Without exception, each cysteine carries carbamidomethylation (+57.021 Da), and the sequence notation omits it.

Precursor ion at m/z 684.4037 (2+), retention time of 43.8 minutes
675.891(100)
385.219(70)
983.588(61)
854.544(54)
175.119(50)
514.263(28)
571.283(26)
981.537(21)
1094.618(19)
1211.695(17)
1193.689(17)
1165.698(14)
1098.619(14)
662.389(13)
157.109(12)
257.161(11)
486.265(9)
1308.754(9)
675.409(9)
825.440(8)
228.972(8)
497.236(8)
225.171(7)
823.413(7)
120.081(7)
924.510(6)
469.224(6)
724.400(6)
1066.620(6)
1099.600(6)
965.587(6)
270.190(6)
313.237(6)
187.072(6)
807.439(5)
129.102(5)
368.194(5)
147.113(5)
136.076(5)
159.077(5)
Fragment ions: y(1) +R at 175.119 | y(8) at 854.544 | y(9) +Q[Deamidated] at 983.588 | y(10) +D at 1098.619 | y(11) +L at 1211.695 | b(2) +RL at 270.190 | b(3) +D at 385.219 | b(4) +Q[Deamidated] at 514.263 | b(6) +PI at 724.400 | b(7) +T at 825.440 | b(8) +V at 924.510 | b(9) +G at 981.537 | b(10) +L at 1094.618 | b(11) +V at 1193.689 | y(1)-18 at 157.109 | y(2)-17 at 257.161 | y(9)-18 at 965.587 | b(3)-17 at 368.194 | b(4)-17 at 497.236 | b(7)-18 at 807.439 | a(4) at 486.265 | a(10) at 1066.620 | a(11) at 1165.698 | parent-17^2+ at 675.891
Suggested sequence: RLDQ[Deamidated]PITVGLVR
Conf.: 99%
Formula: C60H106N18O18; Precursor error: -0.3 ppm; Share of listed intensity explained: 81%; Bonds covered: 10 of 11; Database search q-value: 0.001; Observed mass: 1366.793 Da; Order not fixed by the main ion series: P5-I6

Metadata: Sample details: organism: Metallosphaera javensis and Candidatus Micrarchaeota ARM-1; material: whole cells; treatment: co-culture with symbiont ARM-1. Proteins were proteolysed with trypsin. The spectra come from Orbitrap Exploris 480, and fragmentation was by HCD.